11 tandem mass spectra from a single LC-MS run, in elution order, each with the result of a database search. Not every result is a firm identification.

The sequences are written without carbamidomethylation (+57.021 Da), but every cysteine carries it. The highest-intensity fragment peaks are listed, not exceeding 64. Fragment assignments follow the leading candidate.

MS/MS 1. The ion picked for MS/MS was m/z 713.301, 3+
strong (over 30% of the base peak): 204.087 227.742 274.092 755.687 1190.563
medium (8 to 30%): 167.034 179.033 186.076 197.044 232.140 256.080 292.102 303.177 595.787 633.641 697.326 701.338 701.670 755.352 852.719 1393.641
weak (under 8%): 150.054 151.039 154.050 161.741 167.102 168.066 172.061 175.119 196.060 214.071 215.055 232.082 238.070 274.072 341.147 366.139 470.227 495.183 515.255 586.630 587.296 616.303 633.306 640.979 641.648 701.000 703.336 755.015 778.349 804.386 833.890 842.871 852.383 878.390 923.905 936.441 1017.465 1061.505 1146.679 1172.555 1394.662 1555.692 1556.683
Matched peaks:
175.119 y1 +R
303.177 y3 +GA
515.255 y5 +PD
616.303 y6 +T
703.336 y7 +S
804.386 y8 +T
470.227 b5-18
755.352 b8-18
168.066 oxonium HexNAc-2H2O
186.076 oxonium HexNAc-H2O
204.087 oxonium HexNAc
274.092 oxonium NeuAc-H2O
292.102 oxonium NeuAc
366.139 oxonium HexHexNAc
595.787 Y0^2
697.326 Y1^2
1190.563 Y0
1393.641 Y1
341.147 PDGA internal
Sequence: EGSLTSTPDGAR and O-linked sugar of composition HexNAc1Hex1NeuAc2 (+947.323 Da), position not fixed by the fragments
Match confidence: 0.90
Observed mass: 2136.881 Da

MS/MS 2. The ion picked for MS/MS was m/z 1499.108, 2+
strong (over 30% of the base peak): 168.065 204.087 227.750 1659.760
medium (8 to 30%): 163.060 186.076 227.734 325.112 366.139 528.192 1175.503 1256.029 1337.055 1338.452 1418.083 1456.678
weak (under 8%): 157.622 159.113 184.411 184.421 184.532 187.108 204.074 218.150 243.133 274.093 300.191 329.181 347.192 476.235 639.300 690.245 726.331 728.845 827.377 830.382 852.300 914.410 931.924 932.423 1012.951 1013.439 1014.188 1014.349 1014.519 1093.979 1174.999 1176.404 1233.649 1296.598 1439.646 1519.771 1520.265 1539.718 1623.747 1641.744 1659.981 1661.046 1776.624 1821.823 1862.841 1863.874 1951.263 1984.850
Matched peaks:
218.150 y2 +AK
347.192 y3 +E
476.235 y4 +E
639.300 y5 +Y
726.331 y6 +S
827.377 y7 +T
914.410 y8 +S
187.108 b2 +SV
300.191 b3 +L
329.181 y3-18
159.113 a2
168.065 oxonium HexNAc-2H2O
186.076 oxonium HexNAc-H2O
204.087 oxonium HexNAc
366.139 oxonium HexHexNAc
528.192 oxonium Hex2HexNAc
728.845 Y0^2
830.382 Y1^2
931.924 Y2^2
1012.951 Y3^2
1093.979 Y4^2
1174.999 Y5^2
1456.678 Y0
1659.760 Y1
1862.841 Y2
243.133 LE internal
932.423 Y2^2 iso1
1175.503 Y5^2 iso1
Sequence: SVLEN(HexNAc2Hex7)STSYEEAK
Match confidence: 0.90
Observed mass: 2996.201 Da

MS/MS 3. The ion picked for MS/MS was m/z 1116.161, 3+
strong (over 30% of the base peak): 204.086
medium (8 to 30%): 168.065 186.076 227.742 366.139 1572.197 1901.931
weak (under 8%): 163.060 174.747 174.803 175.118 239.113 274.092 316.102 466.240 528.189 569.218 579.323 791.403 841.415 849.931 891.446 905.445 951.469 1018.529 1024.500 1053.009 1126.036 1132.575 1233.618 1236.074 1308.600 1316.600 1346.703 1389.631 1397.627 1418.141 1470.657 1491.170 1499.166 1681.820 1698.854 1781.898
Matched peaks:
175.118 y1 +R
579.323 y4 +LQY
791.403 y6 +PD
905.445 y7 +N
1018.529 y8 +L
1132.575 y9 +N
1346.703 y11 +LT
239.113 b2 +TH
466.240 b4 +NL
1233.618 b11
168.065 oxonium HexNAc-2H2O
186.076 oxonium HexNAc-H2O
204.086 oxonium HexNAc
366.139 oxonium HexHexNAc
528.189 oxonium Hex2HexNAc
849.931 Y0^2
951.469 Y1^2
1024.500 Y1+Fuc^2
1053.009 Y2^2
1126.036 Y2+Fuc^2
1698.854 Y0
1901.931 Y1
Sequence: THN(HexNAc5Hex3Fuc1)LTNLNPDLQYR
Match confidence: 0.90
Observed mass: 3345.461 Da

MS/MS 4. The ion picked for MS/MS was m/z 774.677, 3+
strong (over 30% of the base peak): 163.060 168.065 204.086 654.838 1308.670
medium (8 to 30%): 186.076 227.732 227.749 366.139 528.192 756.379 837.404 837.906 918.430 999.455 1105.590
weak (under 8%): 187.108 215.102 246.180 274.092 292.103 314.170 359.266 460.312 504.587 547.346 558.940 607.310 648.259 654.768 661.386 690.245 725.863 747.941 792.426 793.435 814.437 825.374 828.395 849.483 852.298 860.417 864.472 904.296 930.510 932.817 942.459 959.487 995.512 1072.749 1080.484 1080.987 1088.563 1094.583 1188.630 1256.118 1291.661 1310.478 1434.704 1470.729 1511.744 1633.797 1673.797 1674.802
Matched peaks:
246.180 y2 +VK
359.266 y3 +L
460.312 y4 +T
547.346 y5 +S
661.386 y6 +N
792.426 y7 +M
215.102 b2 +VD
314.170 b3 +V
860.417 b8
959.487 b9 +V
942.459 b9-17
187.108 a2
168.065 oxonium HexNAc-2H2O
186.076 oxonium HexNAc-H2O
204.086 oxonium HexNAc
366.139 oxonium HexHexNAc
504.587 Y2^3
528.192 oxonium Hex2HexNAc
654.838 Y1^2
756.379 Y2^2
837.404 Y3^2
918.430 Y4^2
999.455 Y5^2
1105.590 Y0
1308.670 Y1
1511.744 Y2
1673.797 Y3
837.906 Y3^2 iso1
1674.802 Y3 iso1
Sequence: VDVMNSTLVK with an N-glycan of about 1216 Da, composition not settled
Match confidence: 0.90
Observed mass: 2321.009 Da

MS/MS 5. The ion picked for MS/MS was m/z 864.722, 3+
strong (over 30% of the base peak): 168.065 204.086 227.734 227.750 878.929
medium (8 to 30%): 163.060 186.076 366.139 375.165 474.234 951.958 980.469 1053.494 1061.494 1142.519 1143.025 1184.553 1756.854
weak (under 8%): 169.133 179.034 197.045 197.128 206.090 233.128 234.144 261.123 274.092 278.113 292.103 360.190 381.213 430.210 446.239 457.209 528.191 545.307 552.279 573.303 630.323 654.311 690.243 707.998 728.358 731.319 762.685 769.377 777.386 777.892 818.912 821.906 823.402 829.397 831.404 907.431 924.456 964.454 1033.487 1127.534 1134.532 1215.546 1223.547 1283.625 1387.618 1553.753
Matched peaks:
234.144 y2 +SK
381.213 y3 +F
552.279 y5 +GN
924.456 y9
197.128 b2 +VP
360.190 b3 +Y
474.234 b4 +N
573.303 b5 +V
630.323 b6 +G
907.431 y9-17
964.454 y10-17
457.209 b4-17
169.133 a2
446.239 a4
545.307 a5
168.065 oxonium HexNAc-2H2O
186.076 oxonium HexNAc-H2O
204.086 oxonium HexNAc
366.139 oxonium HexHexNAc
528.191 oxonium Hex2HexNAc
707.998 Y3^3
777.386 Y0^2
878.929 Y1^2
951.958 Y1+Fuc^2
980.469 Y2^2
1053.494 Y2+Fuc^2
1061.494 Y3^2
1142.519 Y4^2
1223.547 Y5^2
1756.854 Y1
233.128 PY-28 internal
261.123 PY internal
278.113 YN internal
375.165 PYN internal
430.210 PGFAG internal
777.892 Y0^2 iso1
1143.025 Y4^2 iso1
Sequence: VPYNVGPGFAGNFSK carrying about 1038 Da of N-glycan of unsettled composition
Match confidence: 0.90
Observed mass: 2591.144 Da

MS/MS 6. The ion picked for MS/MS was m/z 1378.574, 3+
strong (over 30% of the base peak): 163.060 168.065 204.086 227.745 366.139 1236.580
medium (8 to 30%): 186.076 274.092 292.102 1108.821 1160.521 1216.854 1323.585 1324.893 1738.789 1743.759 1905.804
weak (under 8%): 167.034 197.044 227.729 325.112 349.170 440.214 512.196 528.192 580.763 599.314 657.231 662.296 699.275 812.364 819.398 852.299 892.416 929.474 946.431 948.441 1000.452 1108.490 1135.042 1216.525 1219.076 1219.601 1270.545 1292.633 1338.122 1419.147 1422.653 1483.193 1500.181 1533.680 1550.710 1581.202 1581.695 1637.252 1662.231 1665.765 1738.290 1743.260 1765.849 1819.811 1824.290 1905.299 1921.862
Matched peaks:
349.170 y3 +SDK
599.314 y5 +HI
819.398 y7 +GY
948.441 y8 +E
1160.521 y10 +PD
580.763 y10^2
1323.585 y11 +Y
662.296 y11^2
1422.653 y12 +V
1550.710 y13 +Q
1533.680 y13-17
929.474 b9-17
168.065 oxonium HexNAc-2H2O
186.076 oxonium HexNAc-H2O
204.086 oxonium HexNAc
366.139 oxonium HexHexNAc
528.192 oxonium Hex2HexNAc
892.416 Y2^3
946.431 Y3^3
1000.452 Y4^3
1135.042 Y0^2
1236.580 Y1^2
1338.122 Y2^2
1419.147 Y3^2
1500.181 Y4^2
1581.202 Y5^2
699.275 PDEGYH internal
1581.695 Y5^2 iso1
Sequence: AGVNYTLQVYPDEGYHISDK with an N-glycan of about 1865 Da, composition not settled
Match confidence: 0.90
Observed mass: 4132.700 Da

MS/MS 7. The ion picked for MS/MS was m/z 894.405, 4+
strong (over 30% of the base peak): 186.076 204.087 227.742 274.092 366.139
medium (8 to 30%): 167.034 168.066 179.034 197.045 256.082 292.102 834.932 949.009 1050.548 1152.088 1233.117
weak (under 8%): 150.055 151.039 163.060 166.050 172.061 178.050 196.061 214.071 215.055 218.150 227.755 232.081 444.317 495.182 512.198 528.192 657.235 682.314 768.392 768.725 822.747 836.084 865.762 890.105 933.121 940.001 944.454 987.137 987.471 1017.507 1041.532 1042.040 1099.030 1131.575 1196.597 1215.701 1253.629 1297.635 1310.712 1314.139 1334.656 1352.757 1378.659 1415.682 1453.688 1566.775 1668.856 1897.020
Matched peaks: none
Sequence: no reliable match
Observed mass: 3573.591 Da

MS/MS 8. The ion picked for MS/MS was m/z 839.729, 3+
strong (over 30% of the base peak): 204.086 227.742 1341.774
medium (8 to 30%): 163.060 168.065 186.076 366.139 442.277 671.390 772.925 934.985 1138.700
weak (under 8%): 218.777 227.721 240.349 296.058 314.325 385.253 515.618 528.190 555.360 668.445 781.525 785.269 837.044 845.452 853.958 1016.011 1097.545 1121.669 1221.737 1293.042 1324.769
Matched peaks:
385.253 y3 +PLR
442.277 y4 +G
555.360 y5 +L
668.445 y6 +L
781.525 y7 +L
168.065 oxonium HexNAc-2H2O
186.076 oxonium HexNAc-H2O
204.086 oxonium HexNAc
366.139 oxonium HexHexNAc
515.618 Y2^3
528.190 oxonium Hex2HexNAc
671.390 Y1^2
772.925 Y2^2
853.958 Y3^2
934.985 Y4^2
1016.011 Y5^2
1138.700 Y0
1341.774 Y1
Sequence: AN(HexNAc2Hex6)ATLLLGPLR
Match confidence: 0.90
Observed mass: 2516.165 Da

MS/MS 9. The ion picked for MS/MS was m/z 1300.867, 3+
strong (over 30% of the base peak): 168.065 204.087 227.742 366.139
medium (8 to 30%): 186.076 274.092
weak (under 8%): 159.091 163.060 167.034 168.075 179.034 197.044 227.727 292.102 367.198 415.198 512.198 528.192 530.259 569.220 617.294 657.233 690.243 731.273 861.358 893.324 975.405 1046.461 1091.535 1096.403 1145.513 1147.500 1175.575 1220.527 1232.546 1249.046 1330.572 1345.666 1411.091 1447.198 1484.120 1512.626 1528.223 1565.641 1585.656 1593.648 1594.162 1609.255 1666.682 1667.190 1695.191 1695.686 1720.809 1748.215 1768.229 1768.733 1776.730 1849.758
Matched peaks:
367.198 y3 +GYK
530.259 y4 +Y
617.294 y5 +S
861.358 y7 +DE
975.405 y8 +N
1145.513 y10 +GL
1232.546 y11 +S
415.198 b3 +LDW
168.065 oxonium HexNAc-2H2O
186.076 oxonium HexNAc-H2O
204.087 oxonium HexNAc
366.139 oxonium HexHexNAc
512.198 oxonium HexHexNAcFuc
528.192 oxonium Hex2HexNAc
1147.500 Y1^2
1220.527 Y1+Fuc^2
1249.046 Y2^2
1411.091 Y4^2
159.091 immonium W
Sequence: LDWLGNCSGLNDESYGYK with an N-glycan of about 1810 Da, composition not settled
Match confidence: 0.90
Observed mass: 3899.579 Da

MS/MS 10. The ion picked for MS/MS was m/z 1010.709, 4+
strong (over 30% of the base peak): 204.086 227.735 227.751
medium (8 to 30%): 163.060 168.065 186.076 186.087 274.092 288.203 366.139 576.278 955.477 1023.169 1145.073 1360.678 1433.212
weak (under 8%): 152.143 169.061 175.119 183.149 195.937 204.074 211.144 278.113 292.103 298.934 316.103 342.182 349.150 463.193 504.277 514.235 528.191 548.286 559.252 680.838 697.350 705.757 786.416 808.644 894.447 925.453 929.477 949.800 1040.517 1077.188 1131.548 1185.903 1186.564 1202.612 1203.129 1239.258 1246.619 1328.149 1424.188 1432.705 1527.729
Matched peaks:
175.119 y1 +R
288.203 y2 +L
504.277 y4 +TD
186.087 b2 +AN
349.150 b3 +Y
463.193 b4 +N
576.278 b5 +L
786.416 b7 +PI
169.061 b2-17
559.252 b5-17
548.286 a5
168.065 oxonium HexNAc-2H2O
186.076 oxonium HexNAc-H2O
204.086 oxonium HexNAc
366.139 oxonium HexHexNAc
528.191 oxonium Hex2HexNAc
955.477 Y1^3
1023.169 Y2^3
1077.188 Y3^3
1432.705 Y1^2
183.149 LP-28 internal
211.144 LP internal
278.113 NY internal
342.182 PIM internal
1433.212 Y1^2 iso1
Sequence: ANYNLPIMVTDSGKPPMTNITDLR, glycosylated (about 1378 Da of glycan, composition uncertain)
Match confidence: 0.90
Observed mass: 4038.807 Da

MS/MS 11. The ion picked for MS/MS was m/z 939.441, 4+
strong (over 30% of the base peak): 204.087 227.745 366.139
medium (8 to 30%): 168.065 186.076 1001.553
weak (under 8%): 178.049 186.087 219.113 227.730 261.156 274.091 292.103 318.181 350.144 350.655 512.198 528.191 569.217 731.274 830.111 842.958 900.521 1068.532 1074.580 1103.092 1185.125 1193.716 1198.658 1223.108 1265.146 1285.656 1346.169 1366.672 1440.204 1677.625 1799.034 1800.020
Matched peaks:
261.156 y2 +NK
219.113 b2 +FA
318.181 b3 +V
1198.658 b11
1068.532 b10-17
168.065 oxonium HexNAc-2H2O
186.076 oxonium HexNAc-H2O
204.087 oxonium HexNAc
366.139 oxonium HexHexNAc
512.198 oxonium HexHexNAcFuc
528.191 oxonium Hex2HexNAc
1001.553 Y1^2
1074.580 Y1+Fuc^2
1103.092 Y2^2
1265.146 Y4^2
1346.169 Y5^2
1799.034 Y0
186.087 AN internal
Sequence: FAVLANNNLQILNINK with an N-glycan of about 1956 Da, composition not settled
Match confidence: 0.90
Observed mass: 3753.735 Da

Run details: The peptides come from proteins digested with trypsin. Fragmentation method: HCD.